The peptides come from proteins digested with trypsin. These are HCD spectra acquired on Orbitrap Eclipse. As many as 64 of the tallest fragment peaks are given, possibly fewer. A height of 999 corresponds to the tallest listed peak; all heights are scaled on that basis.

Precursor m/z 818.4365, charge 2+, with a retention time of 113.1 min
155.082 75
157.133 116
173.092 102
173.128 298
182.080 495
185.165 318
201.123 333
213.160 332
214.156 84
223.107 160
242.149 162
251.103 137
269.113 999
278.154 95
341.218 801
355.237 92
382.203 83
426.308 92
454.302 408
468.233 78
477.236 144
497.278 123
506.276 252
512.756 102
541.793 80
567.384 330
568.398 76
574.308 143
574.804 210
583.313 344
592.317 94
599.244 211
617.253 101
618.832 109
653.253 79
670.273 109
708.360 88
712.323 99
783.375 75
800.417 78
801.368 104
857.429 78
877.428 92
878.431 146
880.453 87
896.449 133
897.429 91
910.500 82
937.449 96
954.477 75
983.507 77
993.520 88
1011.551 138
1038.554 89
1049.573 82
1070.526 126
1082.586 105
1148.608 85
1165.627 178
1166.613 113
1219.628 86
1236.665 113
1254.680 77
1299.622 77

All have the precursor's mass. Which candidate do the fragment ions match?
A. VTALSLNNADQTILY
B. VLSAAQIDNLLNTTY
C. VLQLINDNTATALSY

Choose C, VLQLINDNTATALSY.

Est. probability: 90%
Assignments: 155.082 is internal TA-H2O | 173.092 is internal TA | 173.128 is internal LS-CO | 182.080 is y1 | 185.165 is a2 | 201.123 is internal LS | 213.160 is b2 | 214.156 is internal LQ-CO | 242.149 is internal LQ | 251.103 is y2-H2O | 269.113 is y2 | 341.218 is b3 | 355.237 is internal LQL | 382.203 is y3 | 426.308 is a4 | 454.302 is b4 | 567.384 is b5 | 708.360 is y7-H2O | 910.500 is b8 | 993.520 is b9-H2O | 1011.551 is b9 | 1082.586 is b10 | 1165.627 is b11-H2O | 1166.613 is b11-NH3 | 1236.665 is b12-H2O | 1254.680 is b12